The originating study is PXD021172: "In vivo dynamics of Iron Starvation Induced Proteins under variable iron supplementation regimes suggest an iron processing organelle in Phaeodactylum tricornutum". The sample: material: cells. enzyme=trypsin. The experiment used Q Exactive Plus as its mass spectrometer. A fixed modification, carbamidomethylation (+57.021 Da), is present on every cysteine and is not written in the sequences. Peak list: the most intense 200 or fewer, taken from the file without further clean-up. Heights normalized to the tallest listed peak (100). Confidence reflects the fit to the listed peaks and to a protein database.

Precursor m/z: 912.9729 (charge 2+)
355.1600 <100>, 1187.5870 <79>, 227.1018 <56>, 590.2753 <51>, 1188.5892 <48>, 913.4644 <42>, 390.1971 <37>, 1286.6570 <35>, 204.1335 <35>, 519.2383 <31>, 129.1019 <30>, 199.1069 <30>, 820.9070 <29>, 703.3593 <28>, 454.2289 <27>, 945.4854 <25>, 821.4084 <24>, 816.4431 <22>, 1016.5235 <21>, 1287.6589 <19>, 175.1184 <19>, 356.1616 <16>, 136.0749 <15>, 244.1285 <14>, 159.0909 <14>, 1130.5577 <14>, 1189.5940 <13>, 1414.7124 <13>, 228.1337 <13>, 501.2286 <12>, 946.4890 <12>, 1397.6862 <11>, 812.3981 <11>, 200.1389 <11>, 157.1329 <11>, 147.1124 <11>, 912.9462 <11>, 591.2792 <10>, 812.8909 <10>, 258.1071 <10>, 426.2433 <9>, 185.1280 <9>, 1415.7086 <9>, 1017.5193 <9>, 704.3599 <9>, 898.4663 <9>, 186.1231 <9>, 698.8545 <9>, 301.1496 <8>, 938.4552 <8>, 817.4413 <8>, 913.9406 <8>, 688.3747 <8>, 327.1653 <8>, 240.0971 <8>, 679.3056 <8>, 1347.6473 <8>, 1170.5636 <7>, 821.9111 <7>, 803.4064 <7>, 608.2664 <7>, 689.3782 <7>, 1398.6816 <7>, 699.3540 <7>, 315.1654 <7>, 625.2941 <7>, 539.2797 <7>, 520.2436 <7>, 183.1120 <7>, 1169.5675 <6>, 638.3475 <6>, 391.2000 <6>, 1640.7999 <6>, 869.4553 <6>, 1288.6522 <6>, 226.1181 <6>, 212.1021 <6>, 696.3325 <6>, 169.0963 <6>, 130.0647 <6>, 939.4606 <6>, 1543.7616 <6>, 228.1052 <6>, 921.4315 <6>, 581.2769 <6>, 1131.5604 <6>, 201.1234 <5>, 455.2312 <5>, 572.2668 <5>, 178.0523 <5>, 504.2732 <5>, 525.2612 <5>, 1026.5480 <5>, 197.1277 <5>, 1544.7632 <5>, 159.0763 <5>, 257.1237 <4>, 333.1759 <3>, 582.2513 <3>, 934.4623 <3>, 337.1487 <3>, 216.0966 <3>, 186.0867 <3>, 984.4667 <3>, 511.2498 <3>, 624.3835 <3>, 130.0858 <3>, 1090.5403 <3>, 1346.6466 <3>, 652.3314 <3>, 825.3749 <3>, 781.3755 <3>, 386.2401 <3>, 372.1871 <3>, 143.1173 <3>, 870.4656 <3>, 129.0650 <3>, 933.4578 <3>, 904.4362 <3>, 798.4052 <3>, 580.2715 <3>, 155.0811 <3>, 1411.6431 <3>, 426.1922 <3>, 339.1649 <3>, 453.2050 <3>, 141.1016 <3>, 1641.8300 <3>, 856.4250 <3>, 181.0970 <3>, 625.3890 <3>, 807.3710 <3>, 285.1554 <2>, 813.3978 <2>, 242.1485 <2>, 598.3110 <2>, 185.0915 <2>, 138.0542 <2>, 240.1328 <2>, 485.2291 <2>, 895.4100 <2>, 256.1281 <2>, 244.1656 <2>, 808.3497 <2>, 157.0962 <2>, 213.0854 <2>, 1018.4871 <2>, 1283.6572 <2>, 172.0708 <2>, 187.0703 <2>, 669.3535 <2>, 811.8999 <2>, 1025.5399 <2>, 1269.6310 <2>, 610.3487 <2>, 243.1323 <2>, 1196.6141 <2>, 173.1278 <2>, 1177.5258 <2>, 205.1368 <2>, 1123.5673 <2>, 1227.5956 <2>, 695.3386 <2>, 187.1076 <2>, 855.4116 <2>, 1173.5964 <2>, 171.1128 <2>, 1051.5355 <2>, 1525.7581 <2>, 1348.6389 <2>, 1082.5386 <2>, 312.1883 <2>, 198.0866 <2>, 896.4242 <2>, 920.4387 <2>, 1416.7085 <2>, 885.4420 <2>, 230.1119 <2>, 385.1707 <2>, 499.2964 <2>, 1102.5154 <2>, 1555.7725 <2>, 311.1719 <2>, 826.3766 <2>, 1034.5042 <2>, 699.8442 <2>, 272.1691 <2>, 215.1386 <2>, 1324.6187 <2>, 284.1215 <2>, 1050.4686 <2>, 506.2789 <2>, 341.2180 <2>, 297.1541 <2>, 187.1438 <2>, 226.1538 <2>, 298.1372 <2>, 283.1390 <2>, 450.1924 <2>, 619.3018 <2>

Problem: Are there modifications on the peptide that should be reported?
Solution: Negative.

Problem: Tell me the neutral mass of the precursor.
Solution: 1823.931 Da = 2 × (m/z − 1.00728).

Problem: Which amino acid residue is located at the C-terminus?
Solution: It is lysine (K).

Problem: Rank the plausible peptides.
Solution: LAPEQVGNAELLAEGEGK
Confidence: very high, 99%

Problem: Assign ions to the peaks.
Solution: 147.1124: y1; 204.1335: y2; 333.1759: y3; 390.1971: y4; 519.2383: y5; 590.2753: y6; 703.3593: y7; 816.4431: y8; 945.4854: y9; 1016.5235: y10; 1130.5577: y11; 1187.5870: y12; 1286.6570: y13; 1414.7124: y14; 1543.7616: y15; 1640.7999: y16; 820.9070: y16++; 856.4250: y17++; 185.1280: b2; 539.2797: b5; 638.3475: b6; 129.1019: y1-H2O; 130.0858: y1-NH3; 186.1231: y2-H2O; 187.1076: y2-NH3; 315.1654: y3-H2O; 372.1871: y4-H2O; 501.2286: y5-H2O; 572.2668: y6-H2O; 1169.5675: y12-H2O; 1170.5636: y12-NH3; 1269.6310: y13-NH3; 1397.6862: y14-NH3; 698.8545: y14-H2O++; 811.8999: y16-H2O++; 812.3981: y16-NH3++; 157.1329: a2; 141.1016: AP-CO internal; 157.0962: VG internal; 159.0763: EG-CO internal; 169.0963: AP internal; 172.0708: GN internal; 186.0867: NA internal; 187.0703: EG internal; 199.1069: PE-CO internal; 200.1389: QV-CO internal; 215.1386: EL-CO internal; 227.1018: PE internal; 228.1337: QV internal; 230.1119: EQ-CO internal; 240.0971: EQ-H2O internal; 243.1323: EL internal; 258.1071: EQ internal; 285.1554: QVG internal; 298.1372: APE internal; 337.1487: PEQ-H2O internal; 355.1600: PEQ internal; 454.2289: PEQV internal; 511.2498: PEQVG internal; 625.2941: PEQVGN internal; 205.1368: y2 13C; 228.1052: PE internal 13C; 356.1616: PEQ internal 13C; 391.2000: y4 13C; 455.2312: PEQV internal 13C; 520.2436: y5 13C; 591.2792: y6 13C; 699.3540: y14-H2O++ 13C; 704.3599: y7 13C; 817.4413: y8 13C; 821.4084: y16++ 13C; 821.9111: y16++ 13C2; 946.4890: y9 13C; 1017.5193: y10 13C; 1131.5604: y11 13C; 1188.5892: y12 13C; 1189.5940: y12 13C2; 1287.6589: y13 13C; 1288.6522: y13 13C2; 1398.6816: y14-NH3 13C; 1415.7086: y14 13C; 1416.7085: y14 13C2; 1544.7632: y15 13C

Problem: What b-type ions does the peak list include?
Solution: b2, b5 and b6.

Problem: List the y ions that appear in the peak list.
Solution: y1, y2, y3, y4, y5, y6, y7, y8, y9, y10, y11, y12, y13, y14, y15, y16 and y17.

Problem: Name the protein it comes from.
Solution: cysteine--tRNA ligase (PHATRDRAFT_26346, B7FUX6), residues 193 to 210.

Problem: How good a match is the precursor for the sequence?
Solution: That is an error of +2.6 ppm, since the calculated m/z is 912.9705.